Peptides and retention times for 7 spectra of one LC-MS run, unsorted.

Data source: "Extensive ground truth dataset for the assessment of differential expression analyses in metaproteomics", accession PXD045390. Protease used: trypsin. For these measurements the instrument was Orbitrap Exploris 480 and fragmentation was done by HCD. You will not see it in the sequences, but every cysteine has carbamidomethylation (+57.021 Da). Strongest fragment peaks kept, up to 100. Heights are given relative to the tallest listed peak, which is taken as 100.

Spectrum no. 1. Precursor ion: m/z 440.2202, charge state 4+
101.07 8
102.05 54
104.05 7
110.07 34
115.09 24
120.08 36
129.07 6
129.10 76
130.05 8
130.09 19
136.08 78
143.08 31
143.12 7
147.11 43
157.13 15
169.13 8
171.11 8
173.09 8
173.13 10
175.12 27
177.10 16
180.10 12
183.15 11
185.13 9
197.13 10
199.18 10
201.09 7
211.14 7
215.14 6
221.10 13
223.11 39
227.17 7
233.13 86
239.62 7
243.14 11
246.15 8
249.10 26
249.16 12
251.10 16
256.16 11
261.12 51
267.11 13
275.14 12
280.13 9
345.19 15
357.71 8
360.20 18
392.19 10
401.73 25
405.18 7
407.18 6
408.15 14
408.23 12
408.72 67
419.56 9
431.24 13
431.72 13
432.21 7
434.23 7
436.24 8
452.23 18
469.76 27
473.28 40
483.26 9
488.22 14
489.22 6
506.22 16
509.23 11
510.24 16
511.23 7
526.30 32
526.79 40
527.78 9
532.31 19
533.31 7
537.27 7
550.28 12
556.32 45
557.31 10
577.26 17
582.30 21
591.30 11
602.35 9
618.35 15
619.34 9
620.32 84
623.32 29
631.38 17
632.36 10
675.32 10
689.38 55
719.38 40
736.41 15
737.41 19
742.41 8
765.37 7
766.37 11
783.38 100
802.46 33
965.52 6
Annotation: 136.08 (Y immonium), 129.10 (y1-18), 689.38 (y6), 102.05 (E immonium), 147.11 (y1), 526.79 (y9^2+), 802.46 (y7), 401.73 (y7^2+), 582.30 (y10-18^2+), 130.09 (y1-17), 577.26 (b5), 506.22 (b4), 345.19 (y6^2+), 488.22 (b4-18), 591.30 (y10^2+), 632.36 (y5), 483.26 (y8^2+), 280.13 (b5-18^2+), 405.18 (b3), 104.05 (M immonium), 965.52 (y8)
Best match: M[Oxidation]KETAESYLGEKVEK
Confidence in the match: secure, 99%
tR = 44.4 min

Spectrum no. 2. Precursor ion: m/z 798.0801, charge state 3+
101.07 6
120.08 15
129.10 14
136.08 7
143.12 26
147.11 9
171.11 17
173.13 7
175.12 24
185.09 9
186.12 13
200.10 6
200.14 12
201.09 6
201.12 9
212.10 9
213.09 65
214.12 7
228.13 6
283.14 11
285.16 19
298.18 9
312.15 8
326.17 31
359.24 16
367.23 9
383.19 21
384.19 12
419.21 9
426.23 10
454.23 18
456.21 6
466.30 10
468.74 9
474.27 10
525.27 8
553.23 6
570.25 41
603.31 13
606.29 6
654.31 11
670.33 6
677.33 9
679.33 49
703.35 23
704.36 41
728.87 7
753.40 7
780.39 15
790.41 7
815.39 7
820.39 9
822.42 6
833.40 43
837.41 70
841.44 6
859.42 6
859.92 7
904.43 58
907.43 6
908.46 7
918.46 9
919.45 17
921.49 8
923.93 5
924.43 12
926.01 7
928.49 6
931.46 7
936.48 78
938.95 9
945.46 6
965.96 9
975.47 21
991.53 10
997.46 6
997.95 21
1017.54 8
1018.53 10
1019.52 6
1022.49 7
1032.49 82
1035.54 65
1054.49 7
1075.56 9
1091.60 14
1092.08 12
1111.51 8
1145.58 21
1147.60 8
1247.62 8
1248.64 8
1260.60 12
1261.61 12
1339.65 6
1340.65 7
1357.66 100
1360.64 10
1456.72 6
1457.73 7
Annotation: 1357.66 (y13), 1032.49 (y10), 936.48 (b10), 837.41 (b9), 1035.54 (b11), 213.09 (int. PD), 904.43 (y8), 679.33 (y13^2+), 833.40 (y7), 704.36 (y6), 570.25 (b6), 326.17 (int. PDL), 143.12 (int. LG-28), 175.12 (y1), 975.47 (y9), 383.19 (int. PDLG), 1145.58 (y11), 454.23 (int. PDLGA), 919.45 (b10-17), 171.11 (int. LG), 359.24 (y3), 780.39 (b8), 603.31 (y5), 1261.61 (y12 isotope), 1260.60 (y12), 384.19 (b4), 283.14 (b3), 474.27 (y4), 466.30 (int. PLGVV), 185.09 (int. PD-28), 918.46 (b10-18), 212.10 (b2), 367.23 (int. PLGV), 1017.54 (b11-18), 312.15 (int. VPD), 1247.62 (b13), 525.27 (int. PDLGAA), 1340.65 (y13-18 isotope), 815.39 (y7-18), 728.87 (y14^2+), 1457.73 (y14 isotope), 670.33 (y13-18^2+), 1339.65 (y13-18), 200.10 (int. GAA), 201.09 (int. AE), 553.23 (b6-17), 1456.72 (y14), 456.21 (int. PATGE)
Best match: NPATGEPLGVVPDLGAAETEDAIR
Confidence in the match: probable, 90%
tR = 112.7 min

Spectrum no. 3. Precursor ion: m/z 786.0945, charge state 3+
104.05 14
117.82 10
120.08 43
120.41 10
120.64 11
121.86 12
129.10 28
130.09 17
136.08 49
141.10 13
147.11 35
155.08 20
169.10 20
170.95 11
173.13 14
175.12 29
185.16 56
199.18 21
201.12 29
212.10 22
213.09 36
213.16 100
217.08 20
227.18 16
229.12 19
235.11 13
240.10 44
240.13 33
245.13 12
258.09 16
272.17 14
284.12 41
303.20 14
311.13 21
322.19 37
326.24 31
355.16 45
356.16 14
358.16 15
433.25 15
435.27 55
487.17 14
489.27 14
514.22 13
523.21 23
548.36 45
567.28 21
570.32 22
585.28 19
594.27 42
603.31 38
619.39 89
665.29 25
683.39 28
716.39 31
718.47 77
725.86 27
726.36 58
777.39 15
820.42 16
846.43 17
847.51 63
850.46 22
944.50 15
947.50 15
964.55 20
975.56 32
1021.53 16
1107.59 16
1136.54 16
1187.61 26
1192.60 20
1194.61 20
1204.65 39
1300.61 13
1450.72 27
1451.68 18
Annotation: 213.16 (b2), 619.39 (y5), 718.47 (y6), 847.51 (y7), 185.16 (a2), 435.27 (y3), 548.36 (y4), 120.08 (F immonium), 1204.65 (y10), 322.19 (y2), 975.56 (y8), 326.24 (b3), 175.12 (y1), 683.39 (b6), 1187.61 (y10-17), 585.28 (int. PTASLD), 358.16 (int. LDE)
Best match: VLILDEPTASLDNQEVALLFR
Confidence in the match: secure, 99%
tR = 125.0 min

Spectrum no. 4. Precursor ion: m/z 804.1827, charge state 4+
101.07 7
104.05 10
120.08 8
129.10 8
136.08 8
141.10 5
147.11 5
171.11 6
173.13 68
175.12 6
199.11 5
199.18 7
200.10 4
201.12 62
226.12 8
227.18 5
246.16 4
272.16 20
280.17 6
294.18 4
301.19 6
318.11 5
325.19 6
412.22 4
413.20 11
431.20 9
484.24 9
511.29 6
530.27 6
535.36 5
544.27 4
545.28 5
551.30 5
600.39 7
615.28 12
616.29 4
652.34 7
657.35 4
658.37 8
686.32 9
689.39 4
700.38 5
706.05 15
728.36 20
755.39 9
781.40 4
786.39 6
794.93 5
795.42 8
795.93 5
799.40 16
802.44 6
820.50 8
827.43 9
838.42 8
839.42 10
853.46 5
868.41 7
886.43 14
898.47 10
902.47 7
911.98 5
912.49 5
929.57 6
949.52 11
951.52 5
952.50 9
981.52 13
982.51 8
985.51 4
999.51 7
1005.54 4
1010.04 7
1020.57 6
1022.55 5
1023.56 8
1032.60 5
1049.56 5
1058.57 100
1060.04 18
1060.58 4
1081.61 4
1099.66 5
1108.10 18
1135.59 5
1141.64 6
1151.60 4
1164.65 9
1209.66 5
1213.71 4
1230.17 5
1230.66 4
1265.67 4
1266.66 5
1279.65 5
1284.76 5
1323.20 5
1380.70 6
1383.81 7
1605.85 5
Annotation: 1058.57 (y20^2+), 173.13 (a2), 201.12 (b2), 272.16 (b3), 1108.10 (y21^2+), 706.05 (y20^3+), 886.43 (b9), 981.52 (y18^2+), 615.28 (int. PTVDAM), 949.52 (y8), 413.20 (int. PTVD), 104.05 (M immonium), 755.39 (b8), 431.20 (int. DAMI), 1164.65 (y22^2+), 484.24 (int. PTVDA), 820.50 (y7), 129.10 (y1-18), 120.08 (F immonium), 101.07 (Q immonium), 1010.04 (y19^2+), 868.41 (b9-18), 999.51 (b10), 511.29 (int. PGSGLV), 1020.57 (y9), 171.11 (int. VA), 147.11 (y1), 1049.56 (y20-18^2+), 318.11 (int. DAM), 535.36 (y4), 794.93 (y14-17^2+), 1230.17 (y23^2+), 1323.20 (y25^2+), 199.11 (int. PT), 1605.85 (y14), 200.10 (int. QA), 294.18 (y2), 412.22 (int. PGSGL), 1265.67 (y24^2+)
Best match: TVAPTVDAMIVPGSGLVKEQAEAEGLDKIFK
Confidence in the match: secure, 99%
tR = 117.0 min

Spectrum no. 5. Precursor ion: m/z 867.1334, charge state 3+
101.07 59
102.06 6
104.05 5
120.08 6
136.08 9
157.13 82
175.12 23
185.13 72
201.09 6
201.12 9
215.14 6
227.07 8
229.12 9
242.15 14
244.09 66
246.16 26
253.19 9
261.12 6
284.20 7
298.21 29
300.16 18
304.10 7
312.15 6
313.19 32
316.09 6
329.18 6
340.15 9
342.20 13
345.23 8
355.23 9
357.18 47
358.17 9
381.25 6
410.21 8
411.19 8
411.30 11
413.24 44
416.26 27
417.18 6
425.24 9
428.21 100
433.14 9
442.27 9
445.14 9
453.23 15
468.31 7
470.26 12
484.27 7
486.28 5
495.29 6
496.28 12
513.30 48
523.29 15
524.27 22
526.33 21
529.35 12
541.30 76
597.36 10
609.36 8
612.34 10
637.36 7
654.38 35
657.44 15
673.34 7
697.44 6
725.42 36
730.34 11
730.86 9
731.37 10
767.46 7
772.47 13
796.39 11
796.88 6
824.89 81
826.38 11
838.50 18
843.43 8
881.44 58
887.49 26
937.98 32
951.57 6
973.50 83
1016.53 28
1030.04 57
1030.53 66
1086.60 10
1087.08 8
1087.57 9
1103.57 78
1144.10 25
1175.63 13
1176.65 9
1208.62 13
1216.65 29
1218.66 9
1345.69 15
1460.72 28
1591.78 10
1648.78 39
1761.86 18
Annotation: 428.21 (b4), 973.50 (y18^2+), 157.13 (a2), 824.89 (y15^2+), 1103.57 (y10), 541.30 (b5), 185.13 (b2), 244.09 (int. QD), 101.07 (Q immonium), 881.44 (y16^2+), 1030.04 (y19^2+), 513.30 (a5), 357.18 (int. LQD), 413.24 (int. DIIA), 1648.78 (y15), 725.42 (b7), 654.38 (b6), 937.98 (y17^2+), 313.19 (b3), 1216.65 (y11), 298.21 (int. IIA), 1460.72 (y13), 1016.53 (y9), 416.26 (y4), 887.49 (y8), 246.16 (y2), 1144.10 (y21^2+), 175.12 (y1), 524.27 (b5-17), 838.50 (b8), 1761.86 (y16), 657.44 (y6), 523.29 (b5-18), 1345.69 (y12), 242.15 (int. LQ), 772.47 (y7), 342.20 (int. DII), 470.26 (int. LQDI), 529.35 (y5), 796.39 (y14^2+), 411.30 (int. IIAI), 731.37 (y13^2+ isotope), 1086.60 (y20^2+), 1591.78 (y14), 730.86 (y13^2+), 201.12 (int. LS), 229.12 (int. DI), 433.14 (int. GMDE), 355.23 (int. AILG), 411.19 (b4-17), 345.23 (y3), 410.21 (b4-18), 673.34 (y12^2+), 637.36 (b6-17), 304.10 (int. GMD), 284.20 (int. ILG), 417.18 (int. LGMD), 102.06 (E immonium), 104.05 (M immonium)
Best match: ALQDIIAILGMDELSEDDKIAVAR
Confidence in the match: probable, 90%
tR = 126.0 min

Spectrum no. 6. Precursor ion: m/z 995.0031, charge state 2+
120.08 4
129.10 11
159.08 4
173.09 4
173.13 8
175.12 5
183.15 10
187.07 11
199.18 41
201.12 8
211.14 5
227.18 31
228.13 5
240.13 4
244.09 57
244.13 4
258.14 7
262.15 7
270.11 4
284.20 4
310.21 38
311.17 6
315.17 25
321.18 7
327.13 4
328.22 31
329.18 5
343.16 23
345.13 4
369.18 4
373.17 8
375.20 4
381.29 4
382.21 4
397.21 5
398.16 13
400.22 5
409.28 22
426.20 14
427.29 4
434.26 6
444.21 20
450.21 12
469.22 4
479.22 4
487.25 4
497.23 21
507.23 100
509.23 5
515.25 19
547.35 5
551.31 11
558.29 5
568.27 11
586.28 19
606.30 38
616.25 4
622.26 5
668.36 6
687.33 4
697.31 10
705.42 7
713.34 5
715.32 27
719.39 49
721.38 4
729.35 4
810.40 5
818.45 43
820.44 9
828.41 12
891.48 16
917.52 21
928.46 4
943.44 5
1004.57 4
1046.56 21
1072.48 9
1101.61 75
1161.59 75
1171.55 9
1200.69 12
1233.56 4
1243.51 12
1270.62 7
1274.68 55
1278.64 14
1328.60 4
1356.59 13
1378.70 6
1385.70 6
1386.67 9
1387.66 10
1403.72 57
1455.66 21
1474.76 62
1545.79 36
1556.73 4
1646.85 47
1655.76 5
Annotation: 507.23 (y5), 1161.59 (y11), 1474.76 (y14), 244.09 (b3), 1403.72 (y13), 1274.68 (y12), 719.39 (y7), 1646.85 (y16), 818.45 (y8), 606.30 (y6), 1545.79 (y15), 715.32 (b8), 315.17 (a4), 343.16 (b4), 917.52 (y9), 497.23 (b6-18), 1046.56 (y10), 444.21 (b5), 515.25 (b6), 586.28 (b7), 426.20 (b5-18), 450.21 (y4), 828.41 (b9), 187.07 (b2), 568.27 (b7-18), 697.31 (b8-18), 1171.55 (b12), 1072.48 (b11), 173.13 (int. VT-28), 373.17 (int. TAAE), 201.12 (int. VT), 262.15 (y2), 1270.62 (b13), 258.14 (int. GVT), 1385.70 (y13-18), 329.18 (int. AGVT), 175.12 (y1), 228.13 (int. AGV), 558.29 (a7), 810.40 (b9-18), 943.44 (b10), 240.13 (int. GVT-18), 244.13 (int. TAA), 173.09 (int. TA), 159.08 (a2), 687.33 (a8)
Best match: DAGVTAAEIDEVVLVGGMSR
Confidence in the match: secure, 99%
Likely co-fragmented peptide: IITVPTFVMHGDDDQIVPIADSALLSSK (3+), giving 227.18 (b2), 321.18 (y3), 328.22 (b3), 427.29 (b4), 434.26 (y4), 547.35 (y5), 820.44 (y8), 891.48 (y9), 1101.61 (y11), 1200.69 (y12)
tR = 121.6 min

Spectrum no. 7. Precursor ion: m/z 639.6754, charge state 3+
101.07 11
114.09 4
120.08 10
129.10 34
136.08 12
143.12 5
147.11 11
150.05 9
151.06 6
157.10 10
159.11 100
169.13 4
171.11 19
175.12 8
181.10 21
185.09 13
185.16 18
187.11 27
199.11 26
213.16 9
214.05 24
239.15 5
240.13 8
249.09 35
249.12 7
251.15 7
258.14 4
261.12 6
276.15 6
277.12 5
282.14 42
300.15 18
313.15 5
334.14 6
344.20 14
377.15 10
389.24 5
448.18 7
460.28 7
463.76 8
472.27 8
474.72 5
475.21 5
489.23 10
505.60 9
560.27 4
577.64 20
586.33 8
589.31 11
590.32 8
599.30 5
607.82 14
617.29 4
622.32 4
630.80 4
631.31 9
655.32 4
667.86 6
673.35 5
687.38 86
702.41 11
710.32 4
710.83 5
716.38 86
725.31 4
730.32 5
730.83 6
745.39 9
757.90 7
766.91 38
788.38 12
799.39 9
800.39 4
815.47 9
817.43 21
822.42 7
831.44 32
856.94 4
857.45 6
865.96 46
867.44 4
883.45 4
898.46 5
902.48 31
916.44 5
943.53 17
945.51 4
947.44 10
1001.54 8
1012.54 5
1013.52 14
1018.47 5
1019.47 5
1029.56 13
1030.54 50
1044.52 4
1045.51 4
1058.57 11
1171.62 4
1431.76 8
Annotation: 159.11 (a2), 687.38 (y7), 716.38 (y13^2+), 865.96 (y16^2+), 282.14 (int. PTT-18), 766.91 (y14^2+), 187.11 (b2), 199.11 (int. PT), 817.43 (y15^2+), 181.10 (int. PT-18), 577.64 (y16^3+), 171.11 (int. GL), 300.15 (int. PTT), 943.53 (y9), 344.20 (y7^2+), 136.08 (Y immonium), 1058.57 (y10), 101.07 (Q immonium), 489.23 (int. PYLD), 815.47 (y8), 745.39 (int. PYLDQK), 175.12 (y1), 590.32 (y6), 586.33 (y11^2+), 472.27 (y9^2+), 240.13 (int. SGL-18), 463.76 (y9-17^2+), 1431.76 (y13), 757.90 (y14-18^2+), 667.86 (y12^2+), 261.12 (int. PY), 673.35 (int. PTTPYL), 143.12 (int. GL-28), 258.14 (int. SGL), 560.27 (int. PTTPY)
Best match: SVPTTPYLDQKPGTSGLR
Confidence in the match: secure, 99%
Likely co-fragmented peptide: TM[Oxidation]QAELEALEK (2+), giving 147.11 (y1), 249.09 (b2), 276.15 (y2), 377.15 (b3), 389.24 (y3), 448.18 (b4), 460.28 (y4), 831.44 (y7), 902.48 (y8), 1030.54 (y9)
tR = 67.1 min